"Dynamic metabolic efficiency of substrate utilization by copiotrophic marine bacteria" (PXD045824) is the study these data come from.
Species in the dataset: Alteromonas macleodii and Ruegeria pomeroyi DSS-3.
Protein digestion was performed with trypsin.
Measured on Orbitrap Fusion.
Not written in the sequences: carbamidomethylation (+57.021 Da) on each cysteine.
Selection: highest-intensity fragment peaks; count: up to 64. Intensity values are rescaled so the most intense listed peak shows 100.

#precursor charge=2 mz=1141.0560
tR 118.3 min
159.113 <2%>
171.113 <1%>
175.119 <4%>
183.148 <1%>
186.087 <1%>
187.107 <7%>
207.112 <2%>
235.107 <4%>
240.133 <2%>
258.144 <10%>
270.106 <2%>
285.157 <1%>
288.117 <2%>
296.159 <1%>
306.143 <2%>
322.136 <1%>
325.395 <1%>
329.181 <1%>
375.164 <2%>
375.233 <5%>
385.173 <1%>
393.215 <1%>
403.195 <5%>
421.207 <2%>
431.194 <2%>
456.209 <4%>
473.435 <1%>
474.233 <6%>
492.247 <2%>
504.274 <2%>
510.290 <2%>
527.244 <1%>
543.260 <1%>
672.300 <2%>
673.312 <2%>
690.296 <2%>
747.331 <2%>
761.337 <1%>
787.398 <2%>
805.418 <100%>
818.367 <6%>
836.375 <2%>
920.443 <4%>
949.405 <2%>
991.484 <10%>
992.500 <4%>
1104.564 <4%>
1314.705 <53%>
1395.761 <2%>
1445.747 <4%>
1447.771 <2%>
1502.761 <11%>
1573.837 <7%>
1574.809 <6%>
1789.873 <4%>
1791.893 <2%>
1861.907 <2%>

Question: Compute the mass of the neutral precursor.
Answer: Using (m/z − 1.00728) × 2, the mass is 2280.097 Da.

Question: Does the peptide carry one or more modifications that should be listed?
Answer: None.

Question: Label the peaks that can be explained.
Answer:
159.113,a(2)
171.113,VA internal
175.119,y(1)
187.107,b(2)
207.112,AY-CO internal
235.107,AY internal
240.133,b(3)-H2O
258.144,b(3)
270.106,DPG internal
288.117,ASE internal
306.143,AYA internal
375.233,y(3)
393.215,a(4)
403.195,b(4)-H2O
421.207,b(4)
431.194,PGFE internal
474.233,b(5)-H2O
492.247,b(5)
504.274,y(4)
510.290,PLIAD internal
761.337,b(8)-H2O
787.398,y(15)++
805.418,y(7)
818.367,b(9)-H2O
836.375,b(9)
920.443,y(8)
949.405,b(10)-H2O
991.484,y(9)
1104.564,y(10)
1314.705,y(12)
1445.747,y(13)
1502.761,y(14)
1789.873,y(17)

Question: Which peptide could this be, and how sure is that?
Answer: SVAYASEAGMPLIADPGFELSR
P(correct): 99%
Also possible: none

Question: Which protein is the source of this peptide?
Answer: Ribosomal RNA small subunit methyltransferase I (rsmI, Q5LWE3, Ruegeria pomeroyi), residues 87 to 108.